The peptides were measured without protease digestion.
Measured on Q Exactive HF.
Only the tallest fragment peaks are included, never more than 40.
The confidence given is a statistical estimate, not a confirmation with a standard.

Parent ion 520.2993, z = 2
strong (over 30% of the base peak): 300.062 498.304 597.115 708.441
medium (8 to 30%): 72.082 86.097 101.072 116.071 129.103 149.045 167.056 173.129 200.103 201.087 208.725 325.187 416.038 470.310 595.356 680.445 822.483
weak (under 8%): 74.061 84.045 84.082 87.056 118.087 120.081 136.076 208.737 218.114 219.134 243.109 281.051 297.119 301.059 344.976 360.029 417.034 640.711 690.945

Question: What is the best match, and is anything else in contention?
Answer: REVLPLNQA (very strong, 98%)

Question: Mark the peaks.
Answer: Imm-V 72.082 | Imm-E-H2O 84.045 | Imm-L/I 86.097 | Imm-N 87.056 | Imm-Q 101.072 | y2-H2O 200.103 | y2-NH3 201.087 | y2 218.114 | int(NQ) 243.109 | int(PLN) 325.187 | a4 470.310 | b4 498.304 | b5 595.356 | a6 680.445 | b6 708.441 | b7 822.483

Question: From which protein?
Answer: Protein ABHD14A (ABHD14A, Q9BUJ0), residues 84 to 92.

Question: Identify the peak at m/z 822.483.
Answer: At m/z 822.483: b7, corresponding to the first 7 residues (REVLPLN), charge 1+.

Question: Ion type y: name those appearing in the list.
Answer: y2.

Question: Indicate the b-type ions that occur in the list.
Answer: b4, b5, b6 and b7.